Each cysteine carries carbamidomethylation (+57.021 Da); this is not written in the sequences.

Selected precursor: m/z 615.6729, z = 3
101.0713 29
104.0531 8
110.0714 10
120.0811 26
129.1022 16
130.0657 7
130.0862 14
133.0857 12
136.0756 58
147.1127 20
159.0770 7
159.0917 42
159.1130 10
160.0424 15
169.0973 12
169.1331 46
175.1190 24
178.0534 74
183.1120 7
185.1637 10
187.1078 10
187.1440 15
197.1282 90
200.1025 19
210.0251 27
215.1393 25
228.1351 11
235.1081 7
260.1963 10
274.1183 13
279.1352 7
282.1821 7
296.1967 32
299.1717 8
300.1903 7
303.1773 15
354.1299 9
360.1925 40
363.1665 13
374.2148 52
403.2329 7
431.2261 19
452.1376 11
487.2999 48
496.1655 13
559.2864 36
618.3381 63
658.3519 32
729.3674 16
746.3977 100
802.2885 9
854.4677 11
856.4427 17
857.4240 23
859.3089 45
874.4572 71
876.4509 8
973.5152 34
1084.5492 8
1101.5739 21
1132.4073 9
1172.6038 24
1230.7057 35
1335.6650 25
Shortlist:
1. LTVPVYAQVQQMLAQR: 0.99
Share of listed intensity explained: 60% | Bond coverage: 10 of 15 | Precursor neutral mass: 1843.997 Da | Order taken from the database: L1-T2, V3-A7
Explained peaks: 746.3977: y6, 197.1282: b2-18, 874.4572: y7, 618.3381: y5, 136.0756: immonium Y, 374.2148: y3, 487.2999: y4, 360.1925: internal PVY, 559.2864: internal PVYAQ, 973.5152: y8, 658.3519: internal PVYAQV, 296.1967: b3-18, 101.0713: immonium Q, 215.1393: b2, 175.1190: y1, 857.4240: y7-17, 1101.5739: y9, 200.1025: internal AQ, 431.2261: internal PVYA, 729.3674: y6-17, 303.1773: y2, 187.1440: a2, 363.1665: internal YAQ, 854.4677: b8-18, 228.1351: internal QV, 299.1717: internal AQV, 1084.5492: y9-17, 104.0531: immonium M, 235.1081: internal YA

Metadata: The protease here was trypsin. Fragment m/z values are singly charged equivalents where a charge could be assigned, and as recorded otherwise.